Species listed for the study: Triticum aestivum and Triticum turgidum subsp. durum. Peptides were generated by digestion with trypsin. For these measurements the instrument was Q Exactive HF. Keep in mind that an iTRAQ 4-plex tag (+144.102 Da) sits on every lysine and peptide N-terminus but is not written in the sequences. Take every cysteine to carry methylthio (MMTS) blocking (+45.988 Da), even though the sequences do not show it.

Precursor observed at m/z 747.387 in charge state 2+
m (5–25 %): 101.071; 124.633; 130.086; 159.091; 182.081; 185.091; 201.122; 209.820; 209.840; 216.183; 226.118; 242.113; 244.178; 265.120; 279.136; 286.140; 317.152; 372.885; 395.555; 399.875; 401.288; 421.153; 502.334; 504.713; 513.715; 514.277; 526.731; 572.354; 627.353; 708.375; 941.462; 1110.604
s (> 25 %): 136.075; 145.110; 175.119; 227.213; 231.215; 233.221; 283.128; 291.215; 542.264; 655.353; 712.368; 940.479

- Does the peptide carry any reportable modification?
  No modification to report.

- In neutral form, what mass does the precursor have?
  Neutral mass = 2 × (m/z − 1.00728) = 1492.759 Da.

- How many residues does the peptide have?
  The peptide has 14 residues.

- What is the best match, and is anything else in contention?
  GDGPAIGIDLGTTY
P(correct): 0.99

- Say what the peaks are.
  immonium Y: 136.075
intact tag: 145.110
y1: 182.081
internal GPA: 226.118
y2-H2O: 265.120
y2: 283.128
internal GID: 286.140
b2: 317.152
b5: 542.264
a6: 627.353
b6: 655.353
b7: 712.368
b9: 940.479
b11: 1110.604